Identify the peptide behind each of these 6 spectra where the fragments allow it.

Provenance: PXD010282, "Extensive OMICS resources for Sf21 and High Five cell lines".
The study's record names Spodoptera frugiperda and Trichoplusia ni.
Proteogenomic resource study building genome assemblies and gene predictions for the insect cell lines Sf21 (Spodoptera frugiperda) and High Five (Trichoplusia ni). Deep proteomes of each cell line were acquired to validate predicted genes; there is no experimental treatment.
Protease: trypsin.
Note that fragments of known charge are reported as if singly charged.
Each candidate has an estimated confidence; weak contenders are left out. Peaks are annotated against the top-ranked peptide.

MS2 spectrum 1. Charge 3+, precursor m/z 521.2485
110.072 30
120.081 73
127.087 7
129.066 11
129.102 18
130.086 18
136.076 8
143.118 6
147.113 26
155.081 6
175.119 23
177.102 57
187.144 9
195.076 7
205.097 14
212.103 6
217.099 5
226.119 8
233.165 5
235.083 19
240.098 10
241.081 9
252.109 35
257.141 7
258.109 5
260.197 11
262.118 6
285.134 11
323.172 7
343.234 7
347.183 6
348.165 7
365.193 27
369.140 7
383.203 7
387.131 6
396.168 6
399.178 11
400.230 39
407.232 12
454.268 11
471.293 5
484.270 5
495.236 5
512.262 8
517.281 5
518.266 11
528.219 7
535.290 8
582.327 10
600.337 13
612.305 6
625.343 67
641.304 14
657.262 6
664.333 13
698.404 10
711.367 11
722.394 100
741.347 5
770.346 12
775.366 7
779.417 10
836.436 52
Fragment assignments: 147.113 [y1], 260.197 [y2], 407.232 [y3], 535.290 [y4], 664.333 [y5], 365.193 [b3], 512.262 [b4], 641.304 [b5], 770.346 [b6], 129.102 [y1-H2O], 130.086 [y1-NH3], 343.234 [y3-CH4SO], 471.293 [y4-CH4SO], 517.281 [y4-H2O], 518.266 [y4-NH3], 600.337 [y5-CH4SO], 775.366 [y6-NH3], 347.183 [b3-H2O], 348.165 [b3-NH3], 495.236 [b4-NH3], 484.270 [a4], 399.178 [internal-NHF], 528.219 [internal-NHFE], 110.072 [imm(H)], 120.081 [imm(F)]
Proposed sequence: INHFEEQEQM(ox)IK (99%)
Mods: oxidation on M10; Chemical formula: C67H104N18O23S; Protein's organism: Spodoptera frugiperda

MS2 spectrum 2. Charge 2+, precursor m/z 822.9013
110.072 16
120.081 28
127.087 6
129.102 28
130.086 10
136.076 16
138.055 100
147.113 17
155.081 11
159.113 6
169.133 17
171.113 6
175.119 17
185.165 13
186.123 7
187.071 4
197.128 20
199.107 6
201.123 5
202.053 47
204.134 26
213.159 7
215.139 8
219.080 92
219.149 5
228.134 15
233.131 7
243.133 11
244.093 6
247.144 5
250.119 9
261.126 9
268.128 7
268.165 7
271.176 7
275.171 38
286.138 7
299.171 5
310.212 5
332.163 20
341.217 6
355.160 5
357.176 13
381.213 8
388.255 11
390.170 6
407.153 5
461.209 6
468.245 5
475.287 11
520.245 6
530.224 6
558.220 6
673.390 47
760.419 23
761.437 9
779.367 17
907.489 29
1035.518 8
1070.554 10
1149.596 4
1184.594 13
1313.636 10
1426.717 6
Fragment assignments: 147.113 [y1], 204.134 [y2], 275.171 [y3], 388.255 [y4], 475.287 [y5], 673.390 [y7], 760.419 [y8], 907.489 [y9], 1070.554 [y10], 1184.594 [y11], 1313.636 [y12], 1426.717 [y13], 219.080 [b2], 332.163 [b3], 461.209 [b4], 129.102 [y1-H2O], 130.086 [y1-NH3], 186.123 [y2-H2O], 155.081 [b2-CH4SO], 268.165 [b3-CH4SO], 558.220 [b5-NH3], 171.113 [internal-PT-CO], 199.107 [internal-PT], 201.123 [internal-SI], 215.139 [internal-IE-CO], 233.131 [internal-M(ox)I-CO], 243.133 [internal-IE], 244.093 [internal-EN], 261.126 [internal-M(ox)I], 268.128 [internal-SPT-H2O], 286.138 [internal-SPT], 357.176 [internal-IEN], 390.170 [internal-M(ox)IE], 407.153 [internal-ENY], 120.081 [imm(F)], 136.076 [imm(Y)]
Proposed sequence: AM(ox)IENYFSPTSIAGK (99%)
Mods: oxidation on M2; Chemical formula: C73H113N17O24S

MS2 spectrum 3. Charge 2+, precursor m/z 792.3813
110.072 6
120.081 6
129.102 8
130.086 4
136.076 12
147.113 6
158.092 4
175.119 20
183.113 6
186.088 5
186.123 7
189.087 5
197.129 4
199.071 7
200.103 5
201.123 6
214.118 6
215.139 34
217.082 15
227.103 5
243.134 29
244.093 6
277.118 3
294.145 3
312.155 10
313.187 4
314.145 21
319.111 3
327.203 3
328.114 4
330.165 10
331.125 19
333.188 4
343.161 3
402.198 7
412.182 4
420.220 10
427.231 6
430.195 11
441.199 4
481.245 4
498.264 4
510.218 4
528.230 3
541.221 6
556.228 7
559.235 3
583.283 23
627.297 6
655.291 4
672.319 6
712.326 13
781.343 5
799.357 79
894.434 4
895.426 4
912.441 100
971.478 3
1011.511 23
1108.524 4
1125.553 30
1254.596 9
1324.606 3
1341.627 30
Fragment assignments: 175.119 [y1], 333.188 [y3], 420.220 [y4], 583.283 [y5], 712.326 [y6], 799.357 [y7], 912.441 [y8], 1011.511 [y9], 1125.553 [y10], 1254.596 [y11], 1341.627 [y12], 243.134 [b2], 330.165 [b3], 672.319 [b6], 158.092 [y1-NH3], 781.343 [y7-H2O], 894.434 [y8-H2O], 1108.524 [y10-NH3], 1324.606 [y12-NH3], 312.155 [b3-H2O], 441.199 [b4-H2O], 556.228 [b5-NH3], 655.291 [b6-NH3], 215.139 [a2], 183.113 [internal-IS-H2O], 186.123 [internal-NV-CO], 189.087 [internal-ES-CO], 199.071 [internal-ES-H2O], 201.123 [internal-IS], 214.118 [internal-NV], 217.082 [internal-ES], 244.093 [internal-EN], 327.203 [internal-NVI], 331.125 [internal-SEN], 343.161 [internal-ENV], 430.195 [internal-SENV], 136.076 [imm(Y)]
Proposed sequence: LESENVISEYSSAR (99%)
Mods: none; Chemical formula: C66H106N18O27

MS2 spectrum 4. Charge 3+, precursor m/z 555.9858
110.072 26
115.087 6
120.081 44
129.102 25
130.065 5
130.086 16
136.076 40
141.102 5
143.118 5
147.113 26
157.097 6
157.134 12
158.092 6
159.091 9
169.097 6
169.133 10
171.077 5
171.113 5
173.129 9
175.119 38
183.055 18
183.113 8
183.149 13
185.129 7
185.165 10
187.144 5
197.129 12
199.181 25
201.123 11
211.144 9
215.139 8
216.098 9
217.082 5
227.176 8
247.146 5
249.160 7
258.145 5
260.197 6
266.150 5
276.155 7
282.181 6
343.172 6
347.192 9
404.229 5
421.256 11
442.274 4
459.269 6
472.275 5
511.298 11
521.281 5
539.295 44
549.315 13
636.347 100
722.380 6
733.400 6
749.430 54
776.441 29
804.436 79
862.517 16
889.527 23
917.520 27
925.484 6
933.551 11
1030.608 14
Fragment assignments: 175.119 [y1], 421.256 [y3], 549.315 [y4], 749.430 [y6], 862.517 [y7], 933.551 [y8], 343.172 [b3], 539.295 [b5], 636.347 [b6], 733.400 [b7], 804.436 [b8], 917.520 [b9], 459.269 [b9++], 1030.608 [b10], 158.092 [y1-NH3], 404.229 [y3-NH3], 521.281 [b5-H2O], 511.298 [a5], 776.441 [a8], 889.527 [a9], 141.102 [internal-PA-CO], 157.134 [internal-AI-CO], 169.097 [internal-PA], 169.133 [internal-PV-CO], 173.129 [internal-LS-CO], 183.113 [internal-LS-H2O], 185.129 [internal-AI], 197.129 [internal-PV], 199.181 [internal-IL-CO], 201.123 [internal-LS], 216.098 [internal-SQ], 227.176 [internal-IL], 247.146 [internal-FV], 266.150 [internal-PPA], 282.181 [internal-PAI], 120.081 [imm(F)]
Proposed sequence: EGRPVPPAILSQFVR (99%)
Mods: none; Chemical formula: C76H124N22O20

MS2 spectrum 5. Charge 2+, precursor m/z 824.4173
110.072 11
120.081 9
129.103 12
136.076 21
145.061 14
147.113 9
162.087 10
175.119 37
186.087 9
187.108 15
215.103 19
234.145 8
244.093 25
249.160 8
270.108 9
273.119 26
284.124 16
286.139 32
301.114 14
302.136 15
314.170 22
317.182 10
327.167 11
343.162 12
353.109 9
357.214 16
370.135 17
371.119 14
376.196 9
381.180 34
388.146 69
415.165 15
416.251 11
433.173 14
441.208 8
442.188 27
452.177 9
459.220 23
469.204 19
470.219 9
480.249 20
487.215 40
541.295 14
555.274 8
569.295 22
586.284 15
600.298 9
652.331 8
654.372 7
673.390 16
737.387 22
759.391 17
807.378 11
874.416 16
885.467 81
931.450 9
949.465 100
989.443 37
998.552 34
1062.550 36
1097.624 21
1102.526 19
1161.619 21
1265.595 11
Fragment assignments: 147.113 [y1], 234.145 [y2], 381.180 [y3], 480.249 [y4], 737.387 [y7], 949.465 [y9], 1062.550 [y10], 1161.619 [y11], 145.061 [b2], 273.119 [b3], 388.146 [b4], 487.215 [b5], 586.284 [b6], 129.103 [y1-H2O], 317.182 [y3-CH4SO], 416.251 [y4-CH4SO], 673.390 [y7-CH4SO], 885.467 [y9-CH4SO], 931.450 [y9-H2O], 998.552 [y10-CH4SO], 1097.624 [y11-CH4SO], 370.135 [b4-H2O], 371.119 [b4-NH3], 469.204 [b5-H2O], 459.220 [a5], 270.108 [internal-PDG], 301.114 [internal-GQD], 314.170 [internal-DVV], 343.162 [internal-QDV], 357.214 [internal-GSLV], 569.295 [internal-PDGSLV]
Proposed sequence: SGQDVVLPDGSLVM(ox)SK (99%)
Mods: oxidation on M14; Chemical formula: C69H118N18O26S

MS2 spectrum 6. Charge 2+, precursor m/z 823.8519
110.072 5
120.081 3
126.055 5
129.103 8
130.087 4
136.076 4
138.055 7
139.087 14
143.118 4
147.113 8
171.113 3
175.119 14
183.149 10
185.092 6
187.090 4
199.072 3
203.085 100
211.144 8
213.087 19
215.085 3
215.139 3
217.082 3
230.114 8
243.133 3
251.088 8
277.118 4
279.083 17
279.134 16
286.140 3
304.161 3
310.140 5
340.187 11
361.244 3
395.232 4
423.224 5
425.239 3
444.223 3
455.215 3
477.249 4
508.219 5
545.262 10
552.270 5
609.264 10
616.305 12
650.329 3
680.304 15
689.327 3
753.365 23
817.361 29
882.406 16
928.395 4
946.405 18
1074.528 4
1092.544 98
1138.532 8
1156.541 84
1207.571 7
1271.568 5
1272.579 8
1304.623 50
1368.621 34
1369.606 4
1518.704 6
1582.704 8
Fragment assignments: 175.119 [y1], 304.161 [y2], 508.219 [y4], 609.264 [y5], 680.304 [y6], 817.361 [y7], 946.405 [y8], 1156.541 [y10], 1271.568 [y11], 1368.621 [y12], 279.083 [b2], 444.223 [y4-CH4SO], 616.305 [y6-CH4SO], 753.365 [y7-CH4SO], 882.406 [y8-CH4SO], 928.395 [y8-H2O], 1092.544 [y10-CH4SO], 1138.532 [y10-H2O], 1207.571 [y11-CH4SO], 1304.623 [y12-CH4SO], 215.085 [b2-CH4SO], 251.088 [a2], 230.114 [internal-ATG], 310.140 [internal-PDP], 340.187 [internal-PLE], 423.224 [internal-PDPL], 455.215 [internal-DPLE], 477.249 [internal-PLEH], 552.270 [internal-PDPLE], 689.327 [internal-PDPLEH], 110.072 [imm(H)]
Proposed sequence: MM(ox)PDPLEHATGM(ox)ER (50%); else M(ox)MPDPLEHATGM(ox)ER (50%)
Too few site-determining ions to place the modification firmly.